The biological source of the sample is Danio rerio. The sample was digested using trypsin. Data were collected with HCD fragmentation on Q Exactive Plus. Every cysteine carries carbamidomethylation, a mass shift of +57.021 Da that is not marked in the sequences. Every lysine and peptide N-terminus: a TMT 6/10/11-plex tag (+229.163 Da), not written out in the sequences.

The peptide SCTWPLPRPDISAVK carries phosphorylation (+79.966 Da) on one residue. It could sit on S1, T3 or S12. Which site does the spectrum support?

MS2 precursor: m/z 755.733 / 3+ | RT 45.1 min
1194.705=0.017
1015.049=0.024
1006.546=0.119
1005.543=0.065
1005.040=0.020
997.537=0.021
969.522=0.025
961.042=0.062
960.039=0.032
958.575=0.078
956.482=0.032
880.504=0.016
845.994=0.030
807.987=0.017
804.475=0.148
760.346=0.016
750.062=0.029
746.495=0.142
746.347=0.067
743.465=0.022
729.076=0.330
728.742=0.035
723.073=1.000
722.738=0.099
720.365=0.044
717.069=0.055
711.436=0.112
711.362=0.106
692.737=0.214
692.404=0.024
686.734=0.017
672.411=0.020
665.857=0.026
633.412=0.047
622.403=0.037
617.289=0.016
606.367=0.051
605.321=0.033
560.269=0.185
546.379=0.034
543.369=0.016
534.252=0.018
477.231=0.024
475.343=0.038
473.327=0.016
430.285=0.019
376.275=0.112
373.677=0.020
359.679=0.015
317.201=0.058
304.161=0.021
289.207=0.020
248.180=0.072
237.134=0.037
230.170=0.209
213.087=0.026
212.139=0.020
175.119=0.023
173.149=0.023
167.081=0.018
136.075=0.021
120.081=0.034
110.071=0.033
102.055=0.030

b1+ at 317.201 and b2+ at 477.231 can be matched with the modification on T3, but not with it on S1. y11++ at 711.436, y5+ at 746.495 and y12++ at 804.475: consistent with T3, not with S12. Site = T3; peptide = SCT[Phospho]WPLPRPDISAVK.

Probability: 99%
Fragment ions: 376.275: y1+ | 475.343: y2+ | 546.379: y3+ | 633.412: y4+ | 746.495: y5+ | 958.575: y7+ | 606.367: y9++ | 711.436: y11++ | 804.475: y12++ | 317.201: b1+ | 477.231: b2+ | 760.346: b10++ | 1194.705: y9-NH3+ | 845.994: y13-H3PO4++ | 560.269: b3-H3PO4+ | 746.347: b4-H3PO4+ | 956.482: b6-H3PO4+ | 605.321: b8-H3PO4++ | 711.362: b10-H3PO4++ | 289.207: a1+ | 723.073: precursor-H3PO4+++ | 750.062: precursor-NH3+++ | 213.087: int PD | 230.170: tag ion